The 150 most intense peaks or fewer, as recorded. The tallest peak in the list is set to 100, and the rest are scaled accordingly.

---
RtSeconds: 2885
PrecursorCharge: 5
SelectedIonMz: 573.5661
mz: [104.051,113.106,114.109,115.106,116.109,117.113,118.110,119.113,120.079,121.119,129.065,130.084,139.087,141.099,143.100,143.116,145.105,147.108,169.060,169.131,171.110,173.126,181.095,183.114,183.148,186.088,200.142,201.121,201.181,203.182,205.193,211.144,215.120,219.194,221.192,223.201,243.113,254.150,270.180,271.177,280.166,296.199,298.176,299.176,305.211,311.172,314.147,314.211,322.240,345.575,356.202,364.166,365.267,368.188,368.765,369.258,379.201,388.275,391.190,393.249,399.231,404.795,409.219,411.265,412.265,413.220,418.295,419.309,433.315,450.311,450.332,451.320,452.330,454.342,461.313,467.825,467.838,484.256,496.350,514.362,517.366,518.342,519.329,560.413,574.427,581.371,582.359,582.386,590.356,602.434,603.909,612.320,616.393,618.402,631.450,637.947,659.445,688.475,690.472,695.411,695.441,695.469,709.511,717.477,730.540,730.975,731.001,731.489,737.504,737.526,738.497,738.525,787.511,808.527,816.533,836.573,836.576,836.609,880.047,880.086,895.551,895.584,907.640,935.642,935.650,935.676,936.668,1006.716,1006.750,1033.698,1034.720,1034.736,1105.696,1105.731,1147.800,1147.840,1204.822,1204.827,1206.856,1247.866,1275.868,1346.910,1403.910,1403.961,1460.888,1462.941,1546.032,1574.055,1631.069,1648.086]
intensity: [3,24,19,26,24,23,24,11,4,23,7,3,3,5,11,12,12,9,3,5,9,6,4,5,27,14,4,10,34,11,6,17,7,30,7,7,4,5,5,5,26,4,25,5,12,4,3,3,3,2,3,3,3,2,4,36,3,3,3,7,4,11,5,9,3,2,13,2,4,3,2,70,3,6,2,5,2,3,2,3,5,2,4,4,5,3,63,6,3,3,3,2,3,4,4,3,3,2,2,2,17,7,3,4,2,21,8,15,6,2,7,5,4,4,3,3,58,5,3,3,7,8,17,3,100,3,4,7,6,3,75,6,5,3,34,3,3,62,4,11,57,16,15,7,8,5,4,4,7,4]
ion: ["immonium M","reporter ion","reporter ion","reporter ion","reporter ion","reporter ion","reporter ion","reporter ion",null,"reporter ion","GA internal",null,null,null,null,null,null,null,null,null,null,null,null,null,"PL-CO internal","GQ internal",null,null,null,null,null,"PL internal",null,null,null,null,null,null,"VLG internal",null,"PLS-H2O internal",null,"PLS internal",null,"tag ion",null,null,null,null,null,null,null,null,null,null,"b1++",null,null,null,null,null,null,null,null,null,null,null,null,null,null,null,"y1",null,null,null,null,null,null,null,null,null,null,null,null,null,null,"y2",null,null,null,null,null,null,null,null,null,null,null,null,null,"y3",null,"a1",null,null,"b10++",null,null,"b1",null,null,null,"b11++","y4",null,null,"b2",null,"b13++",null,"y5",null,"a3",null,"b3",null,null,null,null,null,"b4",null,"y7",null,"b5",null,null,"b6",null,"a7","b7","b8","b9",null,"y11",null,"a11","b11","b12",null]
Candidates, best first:
#1 (+304.21)-K(+304.21)VVVLGAAGGIGQPLSLLMK(+304.21), probability 99%
Molecular formula: C110[13C]21H231N32[15N]3O32S; Monoisotopic mass: 2862.7861 Da; Share of listed intensity explained: 64%; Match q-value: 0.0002; Precursor neutral mass: 2862.794 Da

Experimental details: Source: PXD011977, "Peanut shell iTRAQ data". The sample originates from Arachis hypogaea. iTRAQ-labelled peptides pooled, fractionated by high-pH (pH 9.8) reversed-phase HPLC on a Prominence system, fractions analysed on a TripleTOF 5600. The sample: run type: fraction series; material: shell; extract: high-pH reversed-phase peptide fraction; itraq channels: mixed treatment conditions. Protease used: trypsin. Mass spectrometer used: TripleTOF 5600.